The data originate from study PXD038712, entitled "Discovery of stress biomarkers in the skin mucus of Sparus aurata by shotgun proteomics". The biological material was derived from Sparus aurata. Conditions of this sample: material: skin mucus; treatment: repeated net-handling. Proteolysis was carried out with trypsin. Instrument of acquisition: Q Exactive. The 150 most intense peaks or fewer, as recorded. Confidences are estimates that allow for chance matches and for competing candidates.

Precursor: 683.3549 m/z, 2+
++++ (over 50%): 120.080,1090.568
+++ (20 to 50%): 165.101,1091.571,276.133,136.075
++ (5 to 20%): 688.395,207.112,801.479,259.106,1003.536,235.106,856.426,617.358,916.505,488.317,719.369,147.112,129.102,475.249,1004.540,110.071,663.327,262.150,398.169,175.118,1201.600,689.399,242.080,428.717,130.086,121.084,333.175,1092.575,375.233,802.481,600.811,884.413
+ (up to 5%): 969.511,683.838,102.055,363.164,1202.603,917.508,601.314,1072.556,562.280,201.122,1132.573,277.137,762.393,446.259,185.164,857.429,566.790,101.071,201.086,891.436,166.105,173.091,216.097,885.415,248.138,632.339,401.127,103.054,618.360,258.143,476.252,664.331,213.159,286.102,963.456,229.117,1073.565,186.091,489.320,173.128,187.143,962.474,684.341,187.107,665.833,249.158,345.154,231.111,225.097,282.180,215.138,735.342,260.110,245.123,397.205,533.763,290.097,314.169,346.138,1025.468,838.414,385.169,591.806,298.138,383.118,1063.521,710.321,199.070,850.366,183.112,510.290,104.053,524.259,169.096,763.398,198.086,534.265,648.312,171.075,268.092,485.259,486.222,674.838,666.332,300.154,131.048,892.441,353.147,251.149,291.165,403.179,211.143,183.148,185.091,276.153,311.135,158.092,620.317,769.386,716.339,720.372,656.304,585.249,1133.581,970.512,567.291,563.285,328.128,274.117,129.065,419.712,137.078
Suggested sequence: FQSSDLAELISR [99%]
Mods: none
Elemental formula: C59H96N16O21
Bond coverage: 10 of 11
What each peak is: 120.080 [imm F] | 1090.568 [y10] | 1091.571 [y10 M+1] | 276.133 [b2] | 688.395 [y6] | 801.479 [y7] | 259.106 [b2-NH3] | 1003.536 [y9] | 617.358 [y5] | 916.505 [y8] | 488.317 [y4] | 1004.540 [y9 M+1] | 262.150 [y2] | 175.118 [y1] | 1201.600 [y11-NH3] | 689.399 [y6 M+1] | 121.084 [imm F M+1] | 1092.575 [y10 M+2] | 375.233 [y3] | 802.481 [y7 M+1] | 600.811 [y11-H2O^2] | 102.055 [imm E] | 363.164 [b3] | 1202.603 [y11-NH3 M+1] | 917.508 [y8 M+1] | 601.314 [y11-H2O^2 M+1] | 1072.556 [y10-H2O] | 201.122 [int(IS)] | 277.137 [b2 M+1] | 101.071 [imm Q] | 201.086 [int(AE)] | 173.091 [int(AE-CO)] | 216.097 [int(QS)] | 248.138 [a2] | 618.360 [y5 M+1] | 229.117 [int(DL)] | 1073.565 [y10-H2O M+1] | 489.320 [y4 M+1] | 173.128 [int(IS-CO)] | 345.154 [b3-H2O] | 260.110 [b2-NH3 M+1] | 245.123 [y2-NH3] | 290.097 [int(SSD)] | 314.169 [int(LAE)] | 346.138 [b3-NH3] | 183.112 [int(IS-H2O)] | 198.086 [int(QS-H2O)] | 674.838 [precursor-NH3^2] | 300.154 [int(DLA)] | 403.179 [int(SSDL)] | 158.092 [y1-NH3]
Apparently also in the isolation window: SFYLHSWLGEK, charge 2, m/z 683.84; its peaks: 147.112 [y1] | 235.106 [b2] | 276.153 [y2] | 333.175 [y3] | 398.169 [b3] | 446.259 [y4] | 632.339 [y5] | 648.312 [b5] | 719.369 [y6] | 735.342 [b6] | 856.426 [y7] | 969.511 [y8] | 1132.573 [y9]